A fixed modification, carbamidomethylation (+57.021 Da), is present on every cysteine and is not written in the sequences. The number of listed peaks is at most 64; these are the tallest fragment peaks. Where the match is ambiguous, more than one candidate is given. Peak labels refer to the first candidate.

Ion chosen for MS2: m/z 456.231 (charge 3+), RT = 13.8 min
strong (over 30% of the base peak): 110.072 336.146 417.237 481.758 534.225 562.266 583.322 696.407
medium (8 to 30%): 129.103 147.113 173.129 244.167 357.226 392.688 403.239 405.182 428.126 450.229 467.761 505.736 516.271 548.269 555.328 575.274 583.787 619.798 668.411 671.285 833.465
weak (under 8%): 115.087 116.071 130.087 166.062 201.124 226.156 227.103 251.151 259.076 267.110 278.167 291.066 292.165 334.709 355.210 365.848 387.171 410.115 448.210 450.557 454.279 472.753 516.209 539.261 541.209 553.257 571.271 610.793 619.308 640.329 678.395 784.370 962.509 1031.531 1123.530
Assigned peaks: 147.113 (y1 +K), 244.167 (y2 +P), 962.509 (y8), 481.758 (y8^2+), 405.182 (b4), 1123.530 (b10), 562.266 (b10^2+), 610.793 (b11^2+ +P), 129.103 (y1-18), 130.087 (y1-17), 226.156 (y2-18), 472.753 (y8-18^2+), 1031.531 (y9-18), 516.271 (y9-18^2+), 387.171 (b4-18), 553.257 (b10-18^2+), 450.229 (precursor-18^3+), 450.557 (precursor-17^3+)
First choice: GYPSLM(ox)RSQSPK
Probability correct: 90%
Mods: oxidation on M6
Elemental formula: C58H95N17O19S
Theoretical neutral mass: 1365.6711 Da
Matched intensity: 30%
Bonds covered: 3 of 11
Protein match: Tripartite motif-containing protein 29 (TRIM29, Q14134)
Species: Homo sapiens
Order not shown by the fragments: G1-S4, L5-S10

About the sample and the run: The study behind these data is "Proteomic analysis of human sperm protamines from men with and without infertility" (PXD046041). Organism(s): Homo sapiens. Recorded for this sample: material: sperm; extract: acid-extracted protamines, gel bands of protamine 1 and 2. The proteins were cleaved with trypsin. Which instrument? Orbitrap Fusion Lumos.